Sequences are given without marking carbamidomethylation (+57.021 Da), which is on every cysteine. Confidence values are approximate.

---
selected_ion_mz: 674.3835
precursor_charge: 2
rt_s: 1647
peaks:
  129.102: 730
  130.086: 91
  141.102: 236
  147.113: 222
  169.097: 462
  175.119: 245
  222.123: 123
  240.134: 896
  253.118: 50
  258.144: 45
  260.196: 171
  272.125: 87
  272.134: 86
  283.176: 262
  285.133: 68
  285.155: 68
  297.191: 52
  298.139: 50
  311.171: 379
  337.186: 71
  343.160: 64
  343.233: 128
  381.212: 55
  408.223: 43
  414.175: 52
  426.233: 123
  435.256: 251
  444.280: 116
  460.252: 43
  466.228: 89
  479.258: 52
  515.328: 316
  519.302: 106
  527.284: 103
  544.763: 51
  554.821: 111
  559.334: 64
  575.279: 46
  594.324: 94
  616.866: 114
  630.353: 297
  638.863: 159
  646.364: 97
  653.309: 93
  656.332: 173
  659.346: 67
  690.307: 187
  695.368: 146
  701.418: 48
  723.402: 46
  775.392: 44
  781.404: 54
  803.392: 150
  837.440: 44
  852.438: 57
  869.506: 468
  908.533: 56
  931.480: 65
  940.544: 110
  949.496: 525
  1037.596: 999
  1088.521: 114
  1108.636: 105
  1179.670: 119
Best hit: APAAPAPAEKTPVK
ID confidence: 99%
PTMs: none
Formula: C61H102N16O18
Monoisotopic mass: 1346.7558 Da
Precursor mass error: -2.5 ppm
Share of listed intensity explained: 67%
Backbone bonds with an ion: 10 of 13
Protein: Histone H1.4 (H1-4, P10412)
Taxon: Homo sapiens
Stretches of unproven order: P7-A8, E9-K10, P12-V13
Peak assignments: y1-H2O (129.102); y1-NH3 (130.086); a2 (141.102); y1 (147.113); b2 (169.097); b3-H2O (222.123); b3 (240.134); EK internal (258.144); a4 (283.176); PAE internal (298.139); b4 (311.171); PAAP internal (337.186); y3 (343.233); b5 (408.223); PAEK internal (426.233); y8++ (435.256); y4 (444.280); PAPAE internal (466.228); b6 (479.258); y10++ (519.302); PAEKT internal (527.284); y11++ (554.821); PAPAEK internal (594.324); y13-NH3++ (630.353); y13++ (638.863); y6 (701.418); y8 (869.506); y9 (940.544); y10 (1037.596); y11 (1108.636); y12 (1179.670)

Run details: Source organism: Homo sapiens. Experimental condition: clinical group: histologically normal; time: fetal; material: testis; extract: basic reversed-phase peptide fractionation; method: basic reversed-phase fractionation, LTQ Orbitrap Elite; fraction: 10. Fragmentation | HCD.